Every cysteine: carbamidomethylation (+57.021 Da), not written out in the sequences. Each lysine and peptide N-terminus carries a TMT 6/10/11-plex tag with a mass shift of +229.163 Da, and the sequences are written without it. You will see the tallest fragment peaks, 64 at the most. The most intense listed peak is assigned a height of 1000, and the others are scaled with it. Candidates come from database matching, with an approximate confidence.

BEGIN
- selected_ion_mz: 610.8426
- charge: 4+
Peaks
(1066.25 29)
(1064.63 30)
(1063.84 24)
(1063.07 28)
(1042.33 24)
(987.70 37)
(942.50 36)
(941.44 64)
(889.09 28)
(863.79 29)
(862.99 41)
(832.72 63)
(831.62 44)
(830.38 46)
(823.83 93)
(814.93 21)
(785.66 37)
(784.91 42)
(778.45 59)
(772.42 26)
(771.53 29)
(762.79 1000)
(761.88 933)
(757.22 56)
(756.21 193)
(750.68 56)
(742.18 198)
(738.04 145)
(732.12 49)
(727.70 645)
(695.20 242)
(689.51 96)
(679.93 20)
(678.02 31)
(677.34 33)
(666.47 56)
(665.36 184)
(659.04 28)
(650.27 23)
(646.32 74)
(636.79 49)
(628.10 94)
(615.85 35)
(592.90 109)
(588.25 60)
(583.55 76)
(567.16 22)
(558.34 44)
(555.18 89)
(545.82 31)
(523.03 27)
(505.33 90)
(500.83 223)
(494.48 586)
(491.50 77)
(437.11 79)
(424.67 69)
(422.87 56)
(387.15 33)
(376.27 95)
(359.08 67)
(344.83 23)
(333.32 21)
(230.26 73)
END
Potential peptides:
1. EKGVDGARVEYICEK | 0.99
Modifications: only the fixed ones | Mass error: +0.5 ppm | Matched intensity: 34% | Organism: Saccharomyces cerevisiae | Neutral mass: 2439.341 Da | Residues the ladder does not order: E1-K2, G3-V4, G6-A7, R8-E10
Ions assigned:
376.27,y1
505.33,y2
665.36,y3
778.45,y4
941.44,y5
727.70,y10^2+
784.91,y11^2+
862.99,y13^2+
987.70,b5
494.48,b5^2+
558.34,b7^2+
500.83,b10^3+
555.18,b11^3+
592.90,b12^3+
666.47,y3 isotope
942.50,y5 isotope

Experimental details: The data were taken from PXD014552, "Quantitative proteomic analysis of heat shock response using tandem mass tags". Derived from Saccharomyces cerevisiae. Recorded for this sample: run type: fraction series; method: TMT 2-plex, multinotch SPS-MS3, Orbitrap Fusion; fraction: super-fraction 1. Low-resolution MS/MS; allow 0.5 m/z on fragment masses.